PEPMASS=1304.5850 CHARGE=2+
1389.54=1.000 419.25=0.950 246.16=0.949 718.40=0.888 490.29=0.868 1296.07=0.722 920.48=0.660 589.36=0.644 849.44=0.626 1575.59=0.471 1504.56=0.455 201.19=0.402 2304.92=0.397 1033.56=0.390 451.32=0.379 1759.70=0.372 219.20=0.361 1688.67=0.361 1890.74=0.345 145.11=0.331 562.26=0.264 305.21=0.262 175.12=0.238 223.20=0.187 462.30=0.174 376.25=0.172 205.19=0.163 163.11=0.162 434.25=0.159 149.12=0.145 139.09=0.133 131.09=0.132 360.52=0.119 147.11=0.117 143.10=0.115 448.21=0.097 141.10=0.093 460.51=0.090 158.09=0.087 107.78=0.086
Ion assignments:
175.12  y1
246.16  y2
448.21  y4
562.26  y5
1389.54  y12
1504.56  y13
1575.59  y14
1688.67  y15
1759.70  y16
1890.74  y17
419.25  b1
490.29  b2
589.36  b3
718.40  b4
849.44  b5
920.48  b6
1033.56  b7
158.09  y1-NH3
462.30  a2
1296.07  parent-NH3++
305.21  cleaved tag
Assignment: [iTRAQ8plex]-NAVEMALADSEC[Methylthio]YGLENSDAR (0.99)
Molecular formula: C99[13C]7H170N29[15N]O40S3
Theoretical neutral mass: 2607.1558 Da
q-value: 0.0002
Source protein: transaldolase (Lalb_Chr05g0225581, A0A6A5MP80)
Position in protein: 112-132
Measured neutral mass: 2607.155 Da
Residues whose order the peaks leave open: S10-E16, S18-D19

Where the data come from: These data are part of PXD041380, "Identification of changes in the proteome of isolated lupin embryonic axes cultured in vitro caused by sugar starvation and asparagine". Species in the dataset: Lupinus albus and Lupinus mutabilis. Axes ground in liquid nitrogen, Tris buffer extraction, TCA/acetone precipitation, FASP digestion, iTRAQ 8plex labelling, pooled, high-pH reversed-phase fractionation (25 fractions), LC-MS/MS on Q Exactive. The digesting enzyme was trypsin. The data come from Q Exactive.